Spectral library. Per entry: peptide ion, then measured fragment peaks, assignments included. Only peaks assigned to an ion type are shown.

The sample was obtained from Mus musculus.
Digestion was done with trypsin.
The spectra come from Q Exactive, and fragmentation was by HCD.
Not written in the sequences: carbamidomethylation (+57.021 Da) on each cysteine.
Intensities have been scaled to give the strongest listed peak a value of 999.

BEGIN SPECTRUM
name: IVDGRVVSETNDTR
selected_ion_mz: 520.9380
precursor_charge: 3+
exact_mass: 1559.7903
- 175.119[30] [y1]
- 185.165[434] [a2]
- 213.160[99] [b2]
- 259.142[19] [y2-17]
- 276.167[557] [y2]
- 329.157[15] [int. DGR]
- 391.194[15] [y3]
- 428.228[11] [int. VDGR]
- 505.237[33] [y4]
- 606.285[68] [y5]
- 608.308[16] [y11-18^2]
- 617.314[320] [y11^2]
- 640.373[17] [b6]
- 665.823[58] [y12-18^2]
- 666.317[58] [y12-17^2]
- 674.827[999] [y12^2]
- 715.359[28] [y13-18^2]
- 715.854[28] [y13-17^2]
- 724.362[436] [y13^2]
- 735.332[19] [y6]
- 739.450[14] [b7]
- 822.360[70] [y7]
- 921.430[22] [y8]
- 955.522[19] [b9]
- 1020.502[21] [y9]
END SPECTRUM
How sure: 99%

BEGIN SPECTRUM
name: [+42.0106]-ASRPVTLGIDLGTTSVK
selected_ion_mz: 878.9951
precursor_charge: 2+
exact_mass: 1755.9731
- 129.103[993] [y1-18]
- 130.086[440] [y1-17]
- 147.113[936] [y1]
- 246.181[144] [y2]
- 333.216[178] [y3]
- 357.188[415] [b3]
- 434.261[398] [y4]
- 553.308[108] [b5]
- 583.333[123] [b11^2]
- 592.334[178] [y6]
- 703.890[196] [b14-18^2]
- 705.415[511] [y7]
- 869.991[853] [precursor-18^2]
- 937.545[365] [b9]
- 990.559[146] [y10]
- 1052.581[999] [b10]
- 1165.653[171] [b11]
- 1323.716[126] [b13]
- 1400.801[152] [y14]
- 1610.872[158] [b16]
END SPECTRUM
How sure: 99%

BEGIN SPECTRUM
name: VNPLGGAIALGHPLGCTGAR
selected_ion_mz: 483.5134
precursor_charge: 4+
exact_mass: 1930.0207
- 158.093[68] [y1-17]
- 175.120[268] [y1]
- 186.088[188] [int. GGA]
- 186.123[69] [a2]
- 308.172[186] [int. LGH]
- 325.190[101] [int. NPL]
- 379.210[192] [int. ALGH]
- 396.226[97] [int. PLGGA]
- 404.227[82] [y4]
- 475.737[57] [y9-18^2]
- 476.228[570] [y9-17^2]
- 513.251[83] [y10^2]
- 538.300[87] [b6]
- 569.795[216] [y11^2]
- 592.311[167] [b7-17]
- 605.315[371] [y12^2]
- 609.339[313] [b7]
- 621.273[167] [y6]
- 734.359[75] [y7]
- 754.396[77] [y16^2]
- 755.402[90] [b16-18^2]
- 831.416[999] [y8]
END SPECTRUM
How sure: 99%

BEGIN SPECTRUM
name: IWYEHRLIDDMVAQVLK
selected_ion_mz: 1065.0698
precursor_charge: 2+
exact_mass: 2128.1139
- 147.113[123] [y1]
- 200.104[64] [int. AQ]
- 228.135[34] [int. QV]
- 242.187[31] [y2-18]
- 260.198[165] [y2]
- 299.172[35] [int. VAQ]
- 300.171[83] [b2]
- 359.265[183] [y3]
- 470.300[31] [y4-17]
- 487.327[118] [y4]
- 558.362[180] [y5]
- 671.333[108] [b10^2]
- 736.855[229] [b11^2]
- 769.433[153] [y13^2]
- 786.389[418] [b12^2]
- 788.473[218] [y7]
- 821.909[335] [b13^2]
- 885.439[71] [b6]
- 885.937[999] [b14^2]
- 903.500[336] [y8]
- 915.478[69] [y15^2]
- 935.471[549] [b15^2]
- 992.012[148] [b16^2]
- 998.522[37] [b7]
- 1008.522[36] [y16^2]
- 1018.533[31] [y9]
- 1056.071[128] [precursor-18^2]
- 1056.561[273] [precursor-17^2]
- 1111.602[117] [b8]
- 1226.636[403] [b9]
- 1341.663[213] [b10]
- 1472.708[67] [b11]
- 1642.811[198] [b13]
- 1770.881[181] [b14]
- 1869.931[76] [b15]
END SPECTRUM
How sure: 99%

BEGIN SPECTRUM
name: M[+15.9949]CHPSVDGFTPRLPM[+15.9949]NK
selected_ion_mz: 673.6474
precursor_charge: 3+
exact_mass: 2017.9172
- 147.113[126] [y1]
- 261.157[147] [y2]
- 308.074[175] [b2]
- 381.134[207] [b3-64]
- 399.187[140] [int. PSVD]
- 445.133[442] [b3]
- 505.243[96] [y4]
- 556.815[91] [y10-64^2]
- 571.293[205] [y15^3]
- 588.814[343] [y10^2]
- 646.324[93] [y11^2]
- 652.315[827] [precursor-64^3]
- 667.643[115] [precursor-18^3]
- 739.373[102] [y13^2]
- 755.905[504] [y14-64^2]
- 778.903[87] [y14-18^2]
- 787.905[999] [y14^2]
- 807.487[111] [y7-64]
- 824.438[94] [y15-64^2]
- 843.312[190] [b7]
- 847.428[109] [y15-18^2]
- 847.913[136] [y15-17^2]
- 854.460[87] [y7-17]
- 856.434[180] [y15^2]
- 871.487[233] [y7]
- 900.338[147] [b8]
- 1047.403[128] [b9]
END SPECTRUM
How sure: 99%